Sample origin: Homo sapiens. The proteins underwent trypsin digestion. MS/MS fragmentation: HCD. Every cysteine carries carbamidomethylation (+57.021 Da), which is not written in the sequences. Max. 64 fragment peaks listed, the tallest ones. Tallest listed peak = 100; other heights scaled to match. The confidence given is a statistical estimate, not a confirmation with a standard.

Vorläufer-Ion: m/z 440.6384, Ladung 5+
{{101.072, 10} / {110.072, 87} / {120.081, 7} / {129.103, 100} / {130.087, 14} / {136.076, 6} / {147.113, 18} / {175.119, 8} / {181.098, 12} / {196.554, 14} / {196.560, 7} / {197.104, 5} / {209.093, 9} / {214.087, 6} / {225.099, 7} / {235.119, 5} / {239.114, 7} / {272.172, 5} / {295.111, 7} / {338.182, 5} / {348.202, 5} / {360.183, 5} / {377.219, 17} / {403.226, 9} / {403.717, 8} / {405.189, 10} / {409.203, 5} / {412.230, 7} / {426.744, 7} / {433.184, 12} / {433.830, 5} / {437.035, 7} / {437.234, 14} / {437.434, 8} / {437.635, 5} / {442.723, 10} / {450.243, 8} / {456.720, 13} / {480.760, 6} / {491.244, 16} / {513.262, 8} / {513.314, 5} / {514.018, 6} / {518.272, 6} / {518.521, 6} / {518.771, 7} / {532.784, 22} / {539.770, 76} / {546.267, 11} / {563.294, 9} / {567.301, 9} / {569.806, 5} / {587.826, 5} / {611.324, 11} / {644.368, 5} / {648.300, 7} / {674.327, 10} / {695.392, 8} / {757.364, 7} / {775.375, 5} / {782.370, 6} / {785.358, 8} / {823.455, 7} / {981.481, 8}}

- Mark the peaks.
  - y1, 147.113
- y6, 695.392
- y6^2+, 348.202
- y7, 823.455
- y7^2+, 412.230
- y8^2+, 480.760
- y10^2+, 587.826
- y11^2+, 644.368
- b2, 209.093
- b4, 433.184
- b5, 546.267
- b6, 674.327
- b7, 775.375
- b8^2+, 456.720
- b9^2+, 513.262
- b10^2+, 569.806
- y1-H2O, 129.103
- y1-NH3, 130.087
- y7-H2O^2+, 403.226
- y7-NH3^2+, 403.717
- b7-H2O, 757.364
- b11-H2O^2+, 611.324
- a2, 181.098
- a4, 405.189
- a5, 518.272
- precursor-H2O^5+, 437.035
- precursor-NH3^5+, 437.234
- int(SHL), 338.182
- int(PSHLQ), 563.294
- Imm-Q, 101.072
- Imm-H, 110.072
- precursor-NH3^5+ isotope, 437.434
- precursor-NH3^5+ 2nd isotope, 437.635

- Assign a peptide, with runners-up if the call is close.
  (-17.03)-QPSHLQTHLLTHQGTRPHK
Confidence: 0.99

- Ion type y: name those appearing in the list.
  y1, y6, y7, y8, y10 and y11.

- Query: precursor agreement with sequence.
  The expected m/z is 440.6364, making the error +4.5 ppm.

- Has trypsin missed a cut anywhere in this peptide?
  No site was missed.